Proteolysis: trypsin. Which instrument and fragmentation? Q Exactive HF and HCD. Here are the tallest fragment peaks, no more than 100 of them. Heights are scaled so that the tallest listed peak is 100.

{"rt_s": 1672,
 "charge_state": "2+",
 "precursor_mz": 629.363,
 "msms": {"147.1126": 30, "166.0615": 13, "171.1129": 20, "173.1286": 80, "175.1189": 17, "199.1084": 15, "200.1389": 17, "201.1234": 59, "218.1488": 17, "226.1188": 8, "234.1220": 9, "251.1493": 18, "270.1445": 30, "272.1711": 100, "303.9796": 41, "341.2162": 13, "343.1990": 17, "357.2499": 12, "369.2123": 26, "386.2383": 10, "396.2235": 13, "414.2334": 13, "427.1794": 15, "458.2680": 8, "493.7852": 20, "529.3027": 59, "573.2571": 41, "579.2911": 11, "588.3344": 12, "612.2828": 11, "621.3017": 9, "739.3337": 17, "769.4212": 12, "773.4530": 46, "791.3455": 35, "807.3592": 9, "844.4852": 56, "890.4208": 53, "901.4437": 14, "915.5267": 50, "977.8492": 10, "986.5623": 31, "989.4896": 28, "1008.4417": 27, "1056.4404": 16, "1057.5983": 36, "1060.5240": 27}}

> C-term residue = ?
The residue is lysine (K).

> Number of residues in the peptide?
Residue count: 13.

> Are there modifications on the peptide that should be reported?
No, there is none to report.

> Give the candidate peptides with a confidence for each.
SLAAAAGKQELAK 0.99

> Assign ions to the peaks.
y(1): 147.1126
y(2): 218.1488
y(5): 588.3344
y(7): 773.4530
y(8): 844.4852
y(9): 915.5267
y(9)²⁺: 458.2680
y(10): 986.5623
y(10)²⁺: 493.7852
y(11): 1057.5983
y(11)²⁺: 529.3027
b(2): 201.1234
b(4): 343.1990
b(5): 414.2334
y(2)-H2O: 200.1389
b(5)-H2O: 396.2235
a(2): 173.1286
a(5): 386.2383

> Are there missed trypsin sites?
Count: 1. Location: after K8.

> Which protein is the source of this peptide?
Somatostatin (SST, P26917), residues 38 to 50.